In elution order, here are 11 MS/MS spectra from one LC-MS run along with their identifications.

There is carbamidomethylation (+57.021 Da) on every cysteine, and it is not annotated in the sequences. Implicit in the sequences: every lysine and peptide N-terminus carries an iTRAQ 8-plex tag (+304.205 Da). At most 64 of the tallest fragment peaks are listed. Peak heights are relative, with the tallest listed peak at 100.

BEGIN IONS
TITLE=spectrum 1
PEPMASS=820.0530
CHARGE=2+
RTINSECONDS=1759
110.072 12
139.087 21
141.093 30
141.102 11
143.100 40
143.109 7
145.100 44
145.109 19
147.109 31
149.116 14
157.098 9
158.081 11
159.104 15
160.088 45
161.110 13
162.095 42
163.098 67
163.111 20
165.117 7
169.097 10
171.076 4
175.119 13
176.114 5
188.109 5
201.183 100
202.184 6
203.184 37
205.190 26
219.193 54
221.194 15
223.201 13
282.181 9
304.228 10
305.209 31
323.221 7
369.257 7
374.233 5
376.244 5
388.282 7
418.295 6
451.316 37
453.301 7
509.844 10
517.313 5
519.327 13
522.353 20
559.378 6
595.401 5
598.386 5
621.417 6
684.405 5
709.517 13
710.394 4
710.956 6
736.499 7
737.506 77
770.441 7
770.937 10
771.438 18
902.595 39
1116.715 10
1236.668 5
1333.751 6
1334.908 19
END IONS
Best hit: KPALVAK (strong)
Precursor error: -2.8 ppm
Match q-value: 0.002
Observed mass: 1638.091 Da
Fragment matches: 305.209 -> tag ion | 451.316 -> y1 | 509.844 -> b4(2+) | 522.353 -> y2 | 559.378 -> b5(2+) | 621.417 -> y3 | 709.517 -> a1 | 737.506 -> b1 | 902.595 -> y6

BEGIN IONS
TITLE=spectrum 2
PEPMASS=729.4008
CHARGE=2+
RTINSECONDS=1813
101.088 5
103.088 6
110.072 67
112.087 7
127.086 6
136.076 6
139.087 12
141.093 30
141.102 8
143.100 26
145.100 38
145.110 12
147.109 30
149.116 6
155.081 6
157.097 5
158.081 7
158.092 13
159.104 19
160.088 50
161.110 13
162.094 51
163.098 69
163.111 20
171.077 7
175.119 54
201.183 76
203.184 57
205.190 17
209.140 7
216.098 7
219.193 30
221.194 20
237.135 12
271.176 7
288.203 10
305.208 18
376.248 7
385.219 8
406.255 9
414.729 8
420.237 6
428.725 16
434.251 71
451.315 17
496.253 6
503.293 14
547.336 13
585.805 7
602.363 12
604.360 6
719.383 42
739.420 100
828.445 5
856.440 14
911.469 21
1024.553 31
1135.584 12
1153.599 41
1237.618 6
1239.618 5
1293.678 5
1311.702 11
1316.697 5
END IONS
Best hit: ELGDHVTNLR (very strong)
Precursor error: -4.8 ppm
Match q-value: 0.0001
Protein's organism: Homo sapiens
Observed mass: 1456.787 Da
Fragment matches: 110.072 -> immonium H | 112.087 -> immonium R-NH3 | 158.092 -> y1-NH3 | 175.119 -> y1 | 209.140 -> int. HV-CO | 216.098 -> int. TN | 237.135 -> int. HV | 271.176 -> y2-NH3 | 288.203 -> y2 | 385.219 -> y3-NH3 | 428.725 -> b5(2+) | 434.251 -> b1 | 503.293 -> y4 | 547.336 -> b2 | 585.805 -> b8(2+) | 602.363 -> y5 | 604.360 -> b3 | 719.383 -> b4 | 739.420 -> y6 | 856.440 -> b5 | 911.469 -> y8 | 1024.553 -> y9

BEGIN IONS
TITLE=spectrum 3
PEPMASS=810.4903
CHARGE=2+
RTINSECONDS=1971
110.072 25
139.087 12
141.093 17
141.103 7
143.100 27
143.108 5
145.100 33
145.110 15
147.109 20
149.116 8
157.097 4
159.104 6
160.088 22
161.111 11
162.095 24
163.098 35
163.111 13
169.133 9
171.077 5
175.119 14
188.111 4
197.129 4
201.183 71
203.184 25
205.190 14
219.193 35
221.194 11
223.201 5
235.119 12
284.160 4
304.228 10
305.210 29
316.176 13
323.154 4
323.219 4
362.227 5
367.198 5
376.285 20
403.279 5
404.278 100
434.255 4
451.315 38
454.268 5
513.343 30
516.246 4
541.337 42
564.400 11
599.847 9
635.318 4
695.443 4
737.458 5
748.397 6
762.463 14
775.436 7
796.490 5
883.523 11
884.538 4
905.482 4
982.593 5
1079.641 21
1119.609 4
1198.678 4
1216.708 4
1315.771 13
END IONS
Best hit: VHPVSTMIK (very strong)
Precursor error: -1.8 ppm
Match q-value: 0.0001
Protein's organism: Homo sapiens
Observed mass: 1618.966 Da
Fragment matches: 110.072 -> immonium H | 284.160 -> int. PVS | 305.210 -> tag ion | 376.285 -> a1 | 404.278 -> b1 | 451.315 -> y1 | 454.268 -> b6-H2O(2+) | 513.343 -> a2 | 516.246 -> int. PVSTM | 541.337 -> b2 | 564.400 -> y2 | 599.847 -> y8-H2O(2+) | 695.443 -> y3 | 737.458 -> b4 | 796.490 -> y4 | 883.523 -> y5 | 982.593 -> y6 | 1079.641 -> y7 | 1198.678 -> y8-H2O | 1216.708 -> y8

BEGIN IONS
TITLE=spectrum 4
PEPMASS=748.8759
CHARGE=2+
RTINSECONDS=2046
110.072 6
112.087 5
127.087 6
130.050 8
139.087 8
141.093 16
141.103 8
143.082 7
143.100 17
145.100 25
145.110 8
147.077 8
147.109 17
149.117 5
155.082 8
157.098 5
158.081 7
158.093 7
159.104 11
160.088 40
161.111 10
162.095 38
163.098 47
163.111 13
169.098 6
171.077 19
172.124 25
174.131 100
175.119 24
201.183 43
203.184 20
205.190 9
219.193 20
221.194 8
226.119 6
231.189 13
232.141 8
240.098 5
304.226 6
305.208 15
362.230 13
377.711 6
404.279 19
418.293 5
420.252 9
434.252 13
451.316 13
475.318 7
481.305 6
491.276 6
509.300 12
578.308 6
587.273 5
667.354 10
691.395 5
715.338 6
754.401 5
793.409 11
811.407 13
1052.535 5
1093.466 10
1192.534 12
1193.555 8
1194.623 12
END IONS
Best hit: VAFCGAPEEGR (strong)
Precursor error: -1.6 ppm
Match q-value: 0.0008
Protein's organism: Homo sapiens
Observed mass: 1495.737 Da
Fragment matches: 112.087 -> immonium R-NH3 | 158.093 -> y1-NH3 | 175.119 -> y1 | 232.141 -> y2 | 404.279 -> b1 | 475.318 -> b2 | 587.273 -> y5 | 715.338 -> y7 | 1093.466 -> y10

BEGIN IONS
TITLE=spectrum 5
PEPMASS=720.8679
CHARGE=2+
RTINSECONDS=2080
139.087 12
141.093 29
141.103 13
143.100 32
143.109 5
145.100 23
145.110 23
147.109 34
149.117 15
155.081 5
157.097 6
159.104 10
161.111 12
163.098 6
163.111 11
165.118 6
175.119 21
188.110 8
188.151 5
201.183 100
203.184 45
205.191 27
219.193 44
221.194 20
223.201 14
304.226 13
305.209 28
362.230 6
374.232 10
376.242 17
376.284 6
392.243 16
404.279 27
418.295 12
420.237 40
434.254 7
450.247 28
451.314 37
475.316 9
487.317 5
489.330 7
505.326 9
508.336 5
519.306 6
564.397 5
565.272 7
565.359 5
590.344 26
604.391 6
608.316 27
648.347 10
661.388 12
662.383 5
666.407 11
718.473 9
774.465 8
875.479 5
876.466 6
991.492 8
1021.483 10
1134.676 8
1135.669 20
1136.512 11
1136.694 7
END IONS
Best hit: DVEVEDFQR (strong)
Precursor error: +0.9 ppm
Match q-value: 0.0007
Protein's organism: Homo sapiens
Observed mass: 1439.721 Da
Fragment matches: 175.119 -> y1 | 392.243 -> a1 | 420.237 -> b1 | 450.247 -> y3 | 519.306 -> b2 | 565.272 -> y4 | 648.347 -> b3 | 876.466 -> b5 | 991.492 -> b6 | 1021.483 -> y8

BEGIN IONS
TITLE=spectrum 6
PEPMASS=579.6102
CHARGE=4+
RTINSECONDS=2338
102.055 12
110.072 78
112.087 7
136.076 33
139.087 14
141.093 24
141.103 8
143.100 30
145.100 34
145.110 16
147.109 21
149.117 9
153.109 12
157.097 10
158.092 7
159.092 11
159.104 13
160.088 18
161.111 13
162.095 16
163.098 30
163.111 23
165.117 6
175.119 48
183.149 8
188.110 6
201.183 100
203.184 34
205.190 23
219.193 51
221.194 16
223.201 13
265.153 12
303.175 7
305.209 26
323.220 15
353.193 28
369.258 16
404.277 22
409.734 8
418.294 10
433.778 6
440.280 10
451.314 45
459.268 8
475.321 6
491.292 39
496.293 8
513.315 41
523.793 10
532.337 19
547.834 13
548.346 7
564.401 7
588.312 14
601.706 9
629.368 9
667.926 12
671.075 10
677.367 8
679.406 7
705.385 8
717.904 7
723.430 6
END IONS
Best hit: KEDLYLKPIQR (very strong)
Precursor error: -1.0 ppm
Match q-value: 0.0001
Protein's organism: Homo sapiens
Observed mass: 2314.412 Da
Fragment matches: 102.055 -> immonium E | 112.087 -> immonium R-NH3 | 136.076 -> immonium Y | 158.092 -> y1-NH3 | 175.119 -> y1 | 303.175 -> y2 | 305.209 -> tag ion | 369.258 -> b1(2+) | 433.778 -> b2(2+) | 491.292 -> b3(2+) | 496.293 -> y4-NH3 | 513.315 -> y4 | 547.834 -> b4(2+) | 601.706 -> b7(3+) | 629.368 -> b5(2+) | 667.926 -> y8(2+)

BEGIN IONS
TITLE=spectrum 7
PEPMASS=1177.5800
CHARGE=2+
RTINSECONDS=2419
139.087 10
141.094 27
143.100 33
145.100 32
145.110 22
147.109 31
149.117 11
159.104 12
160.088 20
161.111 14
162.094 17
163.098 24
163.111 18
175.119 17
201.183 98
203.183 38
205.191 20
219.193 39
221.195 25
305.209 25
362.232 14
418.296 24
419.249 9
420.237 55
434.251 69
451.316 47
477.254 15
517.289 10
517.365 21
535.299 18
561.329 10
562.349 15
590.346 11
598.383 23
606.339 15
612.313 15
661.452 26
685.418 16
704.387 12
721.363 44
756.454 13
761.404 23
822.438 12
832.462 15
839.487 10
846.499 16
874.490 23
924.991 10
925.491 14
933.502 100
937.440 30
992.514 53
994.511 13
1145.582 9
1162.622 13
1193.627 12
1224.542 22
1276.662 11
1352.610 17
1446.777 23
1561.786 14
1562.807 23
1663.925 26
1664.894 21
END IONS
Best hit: ETADTDTADQVM(ox)ASFK (very strong)
Precursor error: -4.9 ppm
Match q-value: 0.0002
Protein's organism: Homo sapiens
Observed mass: 2353.145 Da
Fragment matches: 305.209 -> tag ion | 434.251 -> b1 | 451.316 -> y1 | 517.289 -> b2-H2O | 535.299 -> b2 | 598.383 -> y2 | 606.339 -> b3 | 685.418 -> y3 | 721.363 -> b4 | 756.454 -> y4 | 839.487 -> y5-CH4SO | 937.440 -> b6 | 1145.582 -> prec-CH4SO(2+) | 1224.542 -> b9 | 1352.610 -> b10

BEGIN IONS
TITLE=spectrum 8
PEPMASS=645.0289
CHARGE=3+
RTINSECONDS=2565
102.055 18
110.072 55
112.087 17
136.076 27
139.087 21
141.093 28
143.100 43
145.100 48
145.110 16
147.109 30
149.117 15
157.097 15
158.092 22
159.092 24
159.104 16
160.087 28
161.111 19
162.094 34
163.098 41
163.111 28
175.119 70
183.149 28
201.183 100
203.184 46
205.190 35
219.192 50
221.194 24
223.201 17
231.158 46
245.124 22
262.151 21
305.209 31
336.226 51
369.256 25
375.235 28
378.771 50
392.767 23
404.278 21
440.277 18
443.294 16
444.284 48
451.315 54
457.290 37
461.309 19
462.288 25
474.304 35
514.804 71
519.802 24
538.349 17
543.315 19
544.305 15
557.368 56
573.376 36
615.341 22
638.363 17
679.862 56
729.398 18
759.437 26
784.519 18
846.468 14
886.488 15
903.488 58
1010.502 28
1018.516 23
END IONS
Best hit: KADGSYAAWLSR (strong)
Precursor error: -1.5 ppm
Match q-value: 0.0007
Observed mass: 1932.065 Da
Fragment matches: 112.087 -> immonium R-NH3 | 136.076 -> immonium Y | 158.092 -> y1-NH3 | 159.092 -> immonium W | 175.119 -> y1 | 245.124 -> y2-NH3 | 262.151 -> y2 | 369.256 -> b1(2+) | 375.235 -> y3 | 462.288 -> b3(2+) | 1010.502 -> y9
Looks chimeric with: RIPIEDGSGEVVLSR (3+, m/z 644.36): 474.304 -> y4 | 759.437 -> y7 | 846.468 -> y8 | 903.488 -> y9 | 1018.516 -> y10

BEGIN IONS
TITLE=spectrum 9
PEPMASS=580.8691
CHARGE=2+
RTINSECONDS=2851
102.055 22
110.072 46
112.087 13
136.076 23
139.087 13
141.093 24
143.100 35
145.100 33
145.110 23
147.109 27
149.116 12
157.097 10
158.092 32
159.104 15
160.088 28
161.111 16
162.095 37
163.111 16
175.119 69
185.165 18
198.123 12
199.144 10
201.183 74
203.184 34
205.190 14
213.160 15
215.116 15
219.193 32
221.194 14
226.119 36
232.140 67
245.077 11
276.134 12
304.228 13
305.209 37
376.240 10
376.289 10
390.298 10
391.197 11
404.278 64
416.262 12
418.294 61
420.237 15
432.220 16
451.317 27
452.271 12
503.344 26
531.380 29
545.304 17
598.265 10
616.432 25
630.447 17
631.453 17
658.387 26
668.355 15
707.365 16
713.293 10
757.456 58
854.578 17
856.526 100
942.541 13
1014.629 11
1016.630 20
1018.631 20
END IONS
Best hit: VVLLAEGR (very strong)
Precursor error: +0.4 ppm
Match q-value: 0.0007
Protein's organism: Homo sapiens
Observed mass: 1159.724 Da
Fragment matches: 102.055 -> immonium E | 112.087 -> immonium R-NH3 | 158.092 -> y1-NH3 | 175.119 -> y1 | 215.116 -> y2-NH3 | 232.140 -> y2 | 376.289 -> a1 | 404.278 -> b1 | 432.220 -> y4 | 503.344 -> b2 | 545.304 -> y5 | 616.432 -> b3 | 658.387 -> y6 | 757.456 -> y7

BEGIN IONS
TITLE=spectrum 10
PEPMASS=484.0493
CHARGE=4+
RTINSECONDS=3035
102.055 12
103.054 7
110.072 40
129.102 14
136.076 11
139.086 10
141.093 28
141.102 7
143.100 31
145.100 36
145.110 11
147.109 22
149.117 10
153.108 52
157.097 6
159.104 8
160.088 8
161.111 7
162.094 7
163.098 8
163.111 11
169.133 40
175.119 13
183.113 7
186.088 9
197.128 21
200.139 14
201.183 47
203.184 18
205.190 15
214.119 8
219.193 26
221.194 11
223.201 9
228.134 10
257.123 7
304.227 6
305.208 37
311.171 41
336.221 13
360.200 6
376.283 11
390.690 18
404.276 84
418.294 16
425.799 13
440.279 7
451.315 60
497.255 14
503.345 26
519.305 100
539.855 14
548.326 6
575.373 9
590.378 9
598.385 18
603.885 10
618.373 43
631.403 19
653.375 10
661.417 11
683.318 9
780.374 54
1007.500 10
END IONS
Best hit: LKDIAGEFK (strong)
Precursor error: -6.8 ppm
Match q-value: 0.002
Protein's organism: Homo sapiens
Observed mass: 1932.168 Da
Fragment matches: 102.055 -> immonium E | 418.294 -> b1 | 425.799 -> b2(2+) | 451.315 -> y1 | 539.855 -> b4(2+) | 575.373 -> b5(2+) | 598.385 -> y2 | 603.885 -> b6(2+)
Looks chimeric with: VDVIPVNLPGEHGQR (4+, m/z 484.27): 175.119 -> y1 | 360.200 -> y3 | 497.255 -> y4 | 519.305 -> b2 | 618.373 -> b3 | 683.318 -> y6 | 780.374 -> y7 | 1007.500 -> y9

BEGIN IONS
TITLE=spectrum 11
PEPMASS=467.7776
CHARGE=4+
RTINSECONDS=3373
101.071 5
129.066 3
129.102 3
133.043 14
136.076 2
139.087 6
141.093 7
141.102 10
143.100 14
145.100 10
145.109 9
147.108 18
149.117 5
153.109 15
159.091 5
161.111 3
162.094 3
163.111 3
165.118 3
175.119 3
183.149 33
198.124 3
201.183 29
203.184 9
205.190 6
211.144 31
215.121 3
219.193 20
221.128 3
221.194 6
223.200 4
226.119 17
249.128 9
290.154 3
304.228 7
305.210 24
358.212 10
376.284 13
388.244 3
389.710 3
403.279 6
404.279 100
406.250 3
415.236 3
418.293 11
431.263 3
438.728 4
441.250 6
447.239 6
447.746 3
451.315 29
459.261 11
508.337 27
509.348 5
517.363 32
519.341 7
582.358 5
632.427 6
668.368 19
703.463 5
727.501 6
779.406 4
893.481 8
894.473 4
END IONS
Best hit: VIPLFTPQCGK (very strong)
Precursor error: -2.0 ppm
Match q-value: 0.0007
Observed mass: 1867.081 Da
Fragment matches: 101.071 -> immonium Q | 133.043 -> immonium C(cam) | 305.210 -> tag ion | 358.212 -> int. PLF | 376.284 -> a1 | 404.279 -> b1 | 438.728 -> y5-NH3(2+) | 447.239 -> y5(2+) | 451.315 -> y1 | 459.261 -> int. PLFT | 508.337 -> y2 | 517.363 -> b2 | 668.368 -> y3 | 727.501 -> b4 | 779.406 -> y4-NH3 | 893.481 -> y5

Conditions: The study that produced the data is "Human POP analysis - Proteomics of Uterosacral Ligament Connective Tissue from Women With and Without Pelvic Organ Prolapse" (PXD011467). The analysed material came from Homo sapiens. Conditions of this sample: material: uterosacral ligament connective tissue. Cleaved with trypsin. Data were collected on Q Exactive.